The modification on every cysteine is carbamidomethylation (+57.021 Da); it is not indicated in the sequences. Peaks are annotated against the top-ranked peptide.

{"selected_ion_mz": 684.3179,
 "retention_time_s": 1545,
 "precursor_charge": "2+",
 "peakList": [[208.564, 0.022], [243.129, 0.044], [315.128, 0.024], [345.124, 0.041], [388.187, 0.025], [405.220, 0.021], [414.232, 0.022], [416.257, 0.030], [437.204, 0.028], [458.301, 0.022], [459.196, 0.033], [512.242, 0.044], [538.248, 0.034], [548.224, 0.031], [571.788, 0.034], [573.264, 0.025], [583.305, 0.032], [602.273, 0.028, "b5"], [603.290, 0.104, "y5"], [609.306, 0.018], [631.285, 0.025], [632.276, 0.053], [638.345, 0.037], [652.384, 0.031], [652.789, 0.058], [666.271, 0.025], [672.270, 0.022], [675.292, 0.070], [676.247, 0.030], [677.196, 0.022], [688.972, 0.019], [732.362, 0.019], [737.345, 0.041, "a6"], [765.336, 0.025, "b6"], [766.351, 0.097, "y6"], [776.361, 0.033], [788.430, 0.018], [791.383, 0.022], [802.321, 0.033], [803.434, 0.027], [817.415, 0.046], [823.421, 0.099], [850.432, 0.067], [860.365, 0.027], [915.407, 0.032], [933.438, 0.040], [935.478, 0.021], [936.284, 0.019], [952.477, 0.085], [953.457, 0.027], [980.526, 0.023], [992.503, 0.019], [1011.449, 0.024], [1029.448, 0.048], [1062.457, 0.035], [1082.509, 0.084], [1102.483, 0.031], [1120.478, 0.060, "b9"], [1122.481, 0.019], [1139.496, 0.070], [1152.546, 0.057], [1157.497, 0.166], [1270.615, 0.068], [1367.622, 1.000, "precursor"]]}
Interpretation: PIEDFYPEETK [0.70]
Measured neutral mass: 1366.621 Da

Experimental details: The sample derives from Periconia digitata. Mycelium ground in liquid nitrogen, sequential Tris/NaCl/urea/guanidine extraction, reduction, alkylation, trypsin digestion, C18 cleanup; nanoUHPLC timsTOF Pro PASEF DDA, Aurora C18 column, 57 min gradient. Sample details: strain: Y3 (CNCM I-4278); material: mycelium. Protein cleavage by trypsin. Instrument of acquisition: timsTOF Pro.